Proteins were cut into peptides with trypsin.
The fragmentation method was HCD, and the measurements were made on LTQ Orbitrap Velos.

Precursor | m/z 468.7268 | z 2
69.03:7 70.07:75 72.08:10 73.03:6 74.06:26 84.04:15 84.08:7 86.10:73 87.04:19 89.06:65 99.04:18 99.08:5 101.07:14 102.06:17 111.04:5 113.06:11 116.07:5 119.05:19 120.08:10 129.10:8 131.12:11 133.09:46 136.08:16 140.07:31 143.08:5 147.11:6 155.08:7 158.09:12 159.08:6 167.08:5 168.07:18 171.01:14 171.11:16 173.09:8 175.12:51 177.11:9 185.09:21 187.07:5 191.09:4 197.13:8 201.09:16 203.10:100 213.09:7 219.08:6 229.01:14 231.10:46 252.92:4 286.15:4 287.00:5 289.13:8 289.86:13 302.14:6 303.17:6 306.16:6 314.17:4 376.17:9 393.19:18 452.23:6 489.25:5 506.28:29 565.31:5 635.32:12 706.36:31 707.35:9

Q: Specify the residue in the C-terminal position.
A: R = arginine.

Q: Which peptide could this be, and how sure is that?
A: TEAELSMR
Assignment confidence: 99%

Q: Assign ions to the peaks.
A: a1 (74.06), imm E-18 (84.04), imm L/I (86.10), imm E (102.06), y1-17 (158.09), internal-EA-28 (173.09), y1 (175.12), internal-SM-28 (191.09), internal-EA (201.09), a2 (203.10), b2-18 (213.09), internal-SM (219.08), b2 (231.10), y2-17 (289.13), b3 (302.14), y2 (306.16), internal-AEL (314.17), y3-17 (376.17), y3 (393.19), y4-17 (489.25), y4 (506.28), y5 (635.32), y6 (706.36)

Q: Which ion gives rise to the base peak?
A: The signal at m/z 203.10 is annotated a2: the first 2 residues (TE), charge 1+, minus CO.

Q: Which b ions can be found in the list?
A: b2 and b3.